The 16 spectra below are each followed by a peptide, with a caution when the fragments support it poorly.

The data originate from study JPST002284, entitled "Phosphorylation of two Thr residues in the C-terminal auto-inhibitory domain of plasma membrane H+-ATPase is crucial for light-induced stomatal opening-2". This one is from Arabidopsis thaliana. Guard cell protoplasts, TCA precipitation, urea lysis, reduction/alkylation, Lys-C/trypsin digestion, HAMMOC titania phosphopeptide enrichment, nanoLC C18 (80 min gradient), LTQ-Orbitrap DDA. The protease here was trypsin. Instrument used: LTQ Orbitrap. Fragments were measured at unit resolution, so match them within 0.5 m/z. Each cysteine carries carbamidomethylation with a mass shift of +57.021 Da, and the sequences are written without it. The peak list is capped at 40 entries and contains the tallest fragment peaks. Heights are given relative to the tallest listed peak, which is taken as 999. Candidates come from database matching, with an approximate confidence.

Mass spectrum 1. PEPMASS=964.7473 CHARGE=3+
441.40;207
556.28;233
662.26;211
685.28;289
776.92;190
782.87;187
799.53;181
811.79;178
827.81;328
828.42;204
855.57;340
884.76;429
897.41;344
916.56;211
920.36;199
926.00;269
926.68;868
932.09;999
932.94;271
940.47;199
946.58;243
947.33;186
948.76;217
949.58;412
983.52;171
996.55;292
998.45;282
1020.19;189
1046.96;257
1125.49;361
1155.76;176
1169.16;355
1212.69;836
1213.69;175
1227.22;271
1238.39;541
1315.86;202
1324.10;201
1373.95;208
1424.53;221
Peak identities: y3 (441.40), y4 (556.28), y5 (685.28), y7 (855.57), y8 (983.52), y10 (1155.76), y11 (1212.69), y15++ (827.81), y16++ (884.76), y18++ (998.45), y22++ (1227.22), b8 (897.41), b9 (996.55), b10 (1125.49), b11 (1238.39), b13 (1424.53), b14++ (776.92), b22++ (1169.16), b25++ (1373.95), b18-H2O++ (946.58), y14++ or b8-H3PO4 (799.53), precursor-H3PO4+++ (932.09), y11 13C (1213.69)
Proposed sequence: GQS[Phospho]SREGDVELGEQQGGDQGLEDFFK - 0.50 or GQSS[Phospho]REGDVELGEQQGGDQGLEDFFK - 0.50
The site of the modification is ambiguous.

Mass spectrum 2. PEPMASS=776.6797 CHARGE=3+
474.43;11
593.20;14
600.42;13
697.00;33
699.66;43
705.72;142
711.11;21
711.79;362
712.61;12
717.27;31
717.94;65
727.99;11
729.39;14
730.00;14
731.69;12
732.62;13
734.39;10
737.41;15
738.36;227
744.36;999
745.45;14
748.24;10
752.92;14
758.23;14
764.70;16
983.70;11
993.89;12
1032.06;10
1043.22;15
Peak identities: precursor-H3PO4+++ (744.36)
Proposed sequence: HKKQELS[Phospho]DTS[Phospho]EGEVEARPK - 0.60 or HKKQELS[Phospho]DT[Phospho]SEGEVEARPK - 0.20 or HKKQELSDT[Phospho]S[Phospho]EGEVEARPK - 0.10
The site of the modification is ambiguous.

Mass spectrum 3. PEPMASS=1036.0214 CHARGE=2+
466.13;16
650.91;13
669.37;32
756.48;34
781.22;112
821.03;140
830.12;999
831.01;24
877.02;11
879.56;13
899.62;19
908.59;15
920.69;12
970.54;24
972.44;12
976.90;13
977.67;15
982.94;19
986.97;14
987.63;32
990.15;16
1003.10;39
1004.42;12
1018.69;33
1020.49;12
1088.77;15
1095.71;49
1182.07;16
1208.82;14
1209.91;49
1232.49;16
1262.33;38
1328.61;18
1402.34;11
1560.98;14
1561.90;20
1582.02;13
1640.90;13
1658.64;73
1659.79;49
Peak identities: y6 (669.37), y7 (756.48), y10 (1095.71), y15 (1658.64), y15++ (830.12), y15-H2O++ (821.03)
Proposed sequence: VTLVPPSDS[Phospho]PELSPINTPK - 0.80 or VTLVPPS[Phospho]DSPELSPINTPK - 0.10
The site of the modification is ambiguous.

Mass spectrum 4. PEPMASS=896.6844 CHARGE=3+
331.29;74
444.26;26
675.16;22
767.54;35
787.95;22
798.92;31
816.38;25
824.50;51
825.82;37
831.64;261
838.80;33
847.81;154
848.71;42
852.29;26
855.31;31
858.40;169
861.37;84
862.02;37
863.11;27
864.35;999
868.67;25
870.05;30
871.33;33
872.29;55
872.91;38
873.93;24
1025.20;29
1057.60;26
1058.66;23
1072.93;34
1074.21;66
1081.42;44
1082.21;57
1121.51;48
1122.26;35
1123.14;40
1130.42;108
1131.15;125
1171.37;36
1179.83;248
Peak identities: y3 (331.29), y4 (444.26), y7 (855.31), y9 (1057.60), y14++ (831.64), b13++ (675.16), b15++ (816.38), b20++ (1123.14), b21++ (1179.83), y15-H3PO4++ (847.81), b15-H3PO4++ (767.54), b17-H3PO4++ (868.67), b20-H3PO4++ (1074.21), b21-H3PO4++ (1130.42), precursor-H3PO4+++ (864.35)
Proposed sequence: GGDVES[Phospho]GKSEHADS[Phospho]DSDTFYIPSK - 0.45 or GGDVESGKS[Phospho]EHADS[Phospho]DSDTFYIPSK - 0.25 or GGDVES[Phospho]GKS[Phospho]EHADSDSDTFYIPSK - 0.05
The site of the modification is ambiguous.

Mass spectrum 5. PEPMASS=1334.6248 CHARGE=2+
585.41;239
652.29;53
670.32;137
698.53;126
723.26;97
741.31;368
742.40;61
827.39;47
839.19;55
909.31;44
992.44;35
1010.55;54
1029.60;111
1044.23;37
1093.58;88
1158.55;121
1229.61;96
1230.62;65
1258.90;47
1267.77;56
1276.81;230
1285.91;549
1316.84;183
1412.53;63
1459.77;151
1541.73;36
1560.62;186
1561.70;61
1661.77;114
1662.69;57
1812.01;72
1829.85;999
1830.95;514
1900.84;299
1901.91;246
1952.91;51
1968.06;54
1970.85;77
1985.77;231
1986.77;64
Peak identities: y5 (585.41), y6 (698.53), y7 (827.39), y9 (1029.60), y10 (1158.55), y11 (1229.61), y13 (1459.77), y14 (1560.62), y15 (1661.77), y17 (1829.85), y18 (1900.84), y20++ (1044.23), y21++ (1093.58), b8 (839.19), b19 (1970.85), y17-H2O (1812.01), b7-H3PO4 (670.32), b8-H3PO4 (741.31), b10-H3PO4 (909.31), b11-H3PO4 (1010.55), b15-H3PO4 (1412.53), b16-H3PO4 (1541.73), b19-H2O (1952.91), b20-H3PO4 (1985.77), precursor-H3PO4++ (1285.91), b8-H3PO4 13C (742.40), y11 13C (1230.62), y14 13C (1561.70), y15 13C (1662.69), y17 13C (1830.95), y18 13C (1901.91), b20-H3PO4 13C (1986.77)
Proposed sequence: AT[Phospho]TEVGEAPATTTEAETTELPEIVK - 0.55 or ATT[Phospho]EVGEAPATTTEAETTELPEIVK - 0.40
The site of the modification is ambiguous.

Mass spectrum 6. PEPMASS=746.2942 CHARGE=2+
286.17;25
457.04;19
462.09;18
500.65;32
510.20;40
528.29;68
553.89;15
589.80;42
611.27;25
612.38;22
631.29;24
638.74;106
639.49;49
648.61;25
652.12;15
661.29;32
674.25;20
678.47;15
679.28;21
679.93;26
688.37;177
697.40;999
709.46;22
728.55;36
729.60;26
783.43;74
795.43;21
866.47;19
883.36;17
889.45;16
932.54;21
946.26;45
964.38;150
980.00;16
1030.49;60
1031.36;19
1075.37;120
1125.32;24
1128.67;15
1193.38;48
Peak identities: y6 (783.43), y7 (964.38), y10++ (661.29), b3 (286.17), b5 (528.29), b6 (709.46), b9 (1030.49), y7-H3PO4 (866.47), y7-H2O (946.26), y8-H2O (1075.37), b5-H2O (510.20), b6-H3PO4 (611.27), b8-H3PO4 (795.43), b9-H3PO4 (932.54), b11-H3PO4++ (638.74), precursor-H3PO4++ (697.40), b9 13C (1031.36)
Proposed sequence: GLDIET[Phospho]PSHYT[Phospho]V - 0.70 or GLDIET[Phospho]PSHY[Phospho]TV - 0.25
The site of the modification is ambiguous.

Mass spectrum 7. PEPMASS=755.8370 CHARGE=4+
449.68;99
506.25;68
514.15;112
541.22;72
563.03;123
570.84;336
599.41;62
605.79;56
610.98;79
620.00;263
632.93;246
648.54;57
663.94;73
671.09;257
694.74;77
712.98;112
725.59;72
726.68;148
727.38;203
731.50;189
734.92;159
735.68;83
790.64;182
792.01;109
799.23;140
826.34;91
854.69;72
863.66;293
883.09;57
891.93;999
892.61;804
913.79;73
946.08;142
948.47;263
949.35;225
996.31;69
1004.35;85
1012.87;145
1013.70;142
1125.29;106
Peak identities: y12++ (671.09), y13++ (734.92), y15++ (863.66), y16++ (891.93), y17++ (948.47), y17+++ (632.93), y18++ (1012.87), y25+++ (946.08), b9 (996.31), b10 (1125.29), b11++ (620.00), b12++ (648.54), b13++ (712.98), y16-H2O++ (883.09), b10-H3PO4++ (514.15), b11-H3PO4++ (570.84), b12-H3PO4++ (599.41), b13-H3PO4++ (663.94), b15-H3PO4++ (792.01), b8-H3PO4 or y14++ (799.23), precursor-H3PO4++++ (731.50)
Proposed sequence: GQSS[Phospho]REGDVELGEQQGGDQGLEDFFKK - 0.45 or GQS[Phospho]SREGDVELGEQQGGDQGLEDFFKK - 0.45
The site of the modification is ambiguous.

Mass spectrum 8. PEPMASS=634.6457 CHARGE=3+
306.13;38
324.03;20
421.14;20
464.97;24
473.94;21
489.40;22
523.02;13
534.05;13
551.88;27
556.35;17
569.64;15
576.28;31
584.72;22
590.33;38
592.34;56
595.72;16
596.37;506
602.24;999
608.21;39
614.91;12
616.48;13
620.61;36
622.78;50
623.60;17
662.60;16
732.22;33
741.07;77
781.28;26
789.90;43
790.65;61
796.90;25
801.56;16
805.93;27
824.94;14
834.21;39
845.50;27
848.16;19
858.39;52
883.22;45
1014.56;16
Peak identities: y5 (489.40), y6 (576.28), y9 (858.39), y15++ (789.90), y17++ (883.22), y11-H3PO4 (1014.56), y15-H3PO4++ (741.07), y16-H2O++ (845.50), y17-H3PO4++ (834.21), b3-H2O (306.13), b9-H3PO4++ (473.94), precursor-H3PO4+++ (602.24)
Proposed sequence: HGEPLKKS[Phospho]SGPQSGGVTR - 0.50 or HGEPLKKSS[Phospho]GPQSGGVTR - 0.45
The site of the modification is ambiguous.

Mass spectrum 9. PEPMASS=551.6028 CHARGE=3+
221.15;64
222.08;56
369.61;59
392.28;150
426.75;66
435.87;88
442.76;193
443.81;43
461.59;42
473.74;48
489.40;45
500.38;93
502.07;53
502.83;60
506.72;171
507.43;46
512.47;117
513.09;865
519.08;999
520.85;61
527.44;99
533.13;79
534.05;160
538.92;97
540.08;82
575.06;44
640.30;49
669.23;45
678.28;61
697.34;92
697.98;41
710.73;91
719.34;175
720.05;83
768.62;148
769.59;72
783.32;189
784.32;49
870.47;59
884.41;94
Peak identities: y6 (783.32), y7 (884.41), y7++ (442.76), y8++ (507.43), b5 (527.44), b6 (640.30), b8 (870.47), b8++ (435.87), b13++ (768.62), y12-H2O++ (697.34), b13-H3PO4++ (719.34), y6++ or b11-H3PO4+++ (392.28), y6 13C (784.32)
Proposed sequence: LKGLDIETPS[Phospho]HYTV - 0.55 or LKGLDIETPSHYT[Phospho]V - 0.30 or LKGLDIETPSHY[Phospho]TV - 0.15
The site of the modification is ambiguous.

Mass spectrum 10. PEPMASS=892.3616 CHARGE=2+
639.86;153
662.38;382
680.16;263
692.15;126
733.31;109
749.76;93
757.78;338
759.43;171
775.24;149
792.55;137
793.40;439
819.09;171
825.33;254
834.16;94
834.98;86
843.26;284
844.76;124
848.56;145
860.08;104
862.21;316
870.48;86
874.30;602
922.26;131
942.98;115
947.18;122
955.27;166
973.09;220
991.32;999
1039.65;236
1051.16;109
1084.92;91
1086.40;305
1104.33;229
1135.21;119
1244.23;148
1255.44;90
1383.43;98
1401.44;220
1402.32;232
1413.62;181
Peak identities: y7 (862.21), y8 (991.32), y9 (1104.33), y12 (1401.44), b8 (793.40), y12-H2O (1383.43), b7-H2O (662.38), precursor-H3PO4++ (843.26), y12 13C (1402.32)
Proposed sequence: [Gln->pyro-Glu]-QGTLPTVIEEDDSSET[Phospho] - 0.50 or [Gln->pyro-Glu]-QGTLPTVIEEDDS[Phospho]SET - 0.20 or [Gln->pyro-Glu]-QGTLPTVIEEDDSS[Phospho]ET - 0.20
The site of the modification is ambiguous.

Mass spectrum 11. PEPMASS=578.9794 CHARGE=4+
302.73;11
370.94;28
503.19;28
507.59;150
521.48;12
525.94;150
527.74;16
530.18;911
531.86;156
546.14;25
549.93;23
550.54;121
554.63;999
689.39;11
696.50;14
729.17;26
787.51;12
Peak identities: y17+++ (729.17), b6++ (370.94), b9++ (550.54), precursor-H3PO4++++ (554.63)
Proposed sequence: KLDHFVCAECS[Phospho]S[Phospho]DDDVKK - 0.90
PTMs: phosphorylation on S11 and phosphorylation on S12 | Molecular formula: C89H143N25O39P2S2 | Bonds covered: 3 of 17 | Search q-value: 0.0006

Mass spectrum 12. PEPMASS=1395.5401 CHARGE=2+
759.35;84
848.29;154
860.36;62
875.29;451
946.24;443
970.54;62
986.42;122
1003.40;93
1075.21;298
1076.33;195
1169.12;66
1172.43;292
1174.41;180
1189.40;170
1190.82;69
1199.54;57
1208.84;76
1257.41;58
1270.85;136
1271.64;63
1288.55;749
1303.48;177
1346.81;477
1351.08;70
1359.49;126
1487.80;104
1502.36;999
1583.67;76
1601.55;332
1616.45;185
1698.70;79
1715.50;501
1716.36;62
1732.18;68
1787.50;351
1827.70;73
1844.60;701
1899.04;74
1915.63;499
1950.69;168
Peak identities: y8 (875.29), y9 (946.24), y10 (1075.21), y11 (1174.41), y12 (1303.48), y14 (1502.36), y15 (1601.55), y16 (1787.50), y17 (1950.69), b9 (1003.40), b10 (1189.40), b11 (1288.55), b12 (1359.49), b13 (1487.80), b14 (1616.45), b15 (1715.50), b16 (1844.60), b17 (1915.63), y9-H3PO4 (848.29), y15-H2O (1583.67), b9-NH3 (986.42), b10-NH3 (1172.43), b15-NH3 (1698.70), b16-NH3 (1827.70), precursor-H3PO4++ (1346.81), b15 13C (1716.36)
Proposed sequence: VWGPDGNNYWVAQEVEAGDS[Phospho]DTDDA - 0.65 or VWGPDGNNYWVAQEVEAGDSDT[Phospho]DDA - 0.25
The site of the modification is ambiguous.

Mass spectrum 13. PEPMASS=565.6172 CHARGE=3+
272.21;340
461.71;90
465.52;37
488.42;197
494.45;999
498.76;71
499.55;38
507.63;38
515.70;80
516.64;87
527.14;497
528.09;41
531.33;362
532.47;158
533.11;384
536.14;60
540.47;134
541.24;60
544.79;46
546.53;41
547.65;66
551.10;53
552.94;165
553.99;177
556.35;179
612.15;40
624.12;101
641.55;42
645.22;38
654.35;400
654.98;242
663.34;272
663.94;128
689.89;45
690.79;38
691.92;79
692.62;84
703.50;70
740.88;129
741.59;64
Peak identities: y2 (272.21), y11++ (624.12), y12++ (692.62), y13++ (740.88), y13+++ (494.45), b5 (536.14), y13-H3PO4++ (691.92), b13-H3PO4++ (663.34), precursor-H3PO4+++ (533.11)
Proposed sequence: ITPHSVPSPRPSS[Phospho]PR - 0.70 or ITPHSVPS[Phospho]PRPSSPR - 0.10 or ITPHS[Phospho]VPSPRPSSPR - 0.05
The site of the modification is ambiguous.

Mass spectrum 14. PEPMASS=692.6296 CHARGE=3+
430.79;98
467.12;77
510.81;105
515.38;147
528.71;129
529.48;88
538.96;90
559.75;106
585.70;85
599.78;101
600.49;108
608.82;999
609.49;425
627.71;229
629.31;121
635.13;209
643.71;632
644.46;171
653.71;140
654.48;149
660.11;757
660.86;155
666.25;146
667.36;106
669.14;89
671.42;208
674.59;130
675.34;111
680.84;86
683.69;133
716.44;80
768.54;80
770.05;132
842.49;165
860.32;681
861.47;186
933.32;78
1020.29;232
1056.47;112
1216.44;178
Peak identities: y8 (770.05), y9 (933.32), y9++ (467.12), y10 (1020.29), y10++ (510.81), y12 (1216.44), y12++ (608.82), b7 (860.32), b7++ (430.79), b9 (1056.47), b9++ (528.71), b11++ (653.71), y7-NH3 (666.25), y18-H2O+++ (643.71), precursor-H3PO4+++ (660.11), b7 13C (861.47)
Proposed sequence: EMRDNDVPVSYSGS[Phospho]GGPTK - 0.50 or EMRDNDVPVSYSGSGGPT[Phospho]K - 0.30 or EMRDNDVPVSYS[Phospho]GSGGPTK - 0.05
The site of the modification is ambiguous.

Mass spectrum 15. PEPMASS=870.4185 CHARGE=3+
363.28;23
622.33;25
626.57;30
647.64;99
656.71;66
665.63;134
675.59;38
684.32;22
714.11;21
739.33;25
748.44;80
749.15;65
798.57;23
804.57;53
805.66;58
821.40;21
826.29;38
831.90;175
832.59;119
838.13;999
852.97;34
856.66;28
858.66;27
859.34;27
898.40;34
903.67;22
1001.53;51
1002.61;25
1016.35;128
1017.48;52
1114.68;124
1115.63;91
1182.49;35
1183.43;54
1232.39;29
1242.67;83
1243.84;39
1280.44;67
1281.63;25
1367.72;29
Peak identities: y3 (363.28), y9 (1016.35), y10 (1183.43), y11 (1280.44), b9 (1001.53), b10 (1114.68), b11 (1242.67), b12++ (665.63), b13++ (714.11), b16++ (903.67), y11-H3PO4 (1182.49), y13-H2O++ (739.33), y13++ or b14-H3PO4++ (748.44), precursor-H3PO4+++ (838.13), b9 13C (1002.61), b10 13C (1115.63), b11 13C (1243.84), y11 13C (1281.63)
Proposed sequence: TRETLESALLKSPS[Phospho]PDNNNVSEK - 0.80 or TRETLESALLKS[Phospho]PSPDNNNVSEK - 0.05
The site of the modification is ambiguous.

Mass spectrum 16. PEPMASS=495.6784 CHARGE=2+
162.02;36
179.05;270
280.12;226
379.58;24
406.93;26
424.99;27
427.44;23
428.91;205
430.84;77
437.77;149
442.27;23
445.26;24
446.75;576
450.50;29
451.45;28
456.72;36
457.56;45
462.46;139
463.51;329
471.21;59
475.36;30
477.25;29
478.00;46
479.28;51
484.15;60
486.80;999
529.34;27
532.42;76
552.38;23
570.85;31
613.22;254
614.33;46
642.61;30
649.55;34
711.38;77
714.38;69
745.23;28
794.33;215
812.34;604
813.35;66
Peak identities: y1 (179.05), y2 (280.12), b5 (711.38), b6 (812.34), b5-H3PO4 (613.22), b6-H3PO4 (714.38), b6-H2O (794.33), precursor-H3PO4++ (446.75), precursor-H2O++ (486.80), b5-H3PO4 13C (614.33), b6 13C (813.35)
Proposed sequence: RSNS[Phospho]WTC - 0.75 or RS[Phospho]NSWTC - 0.25
The site of the modification is ambiguous.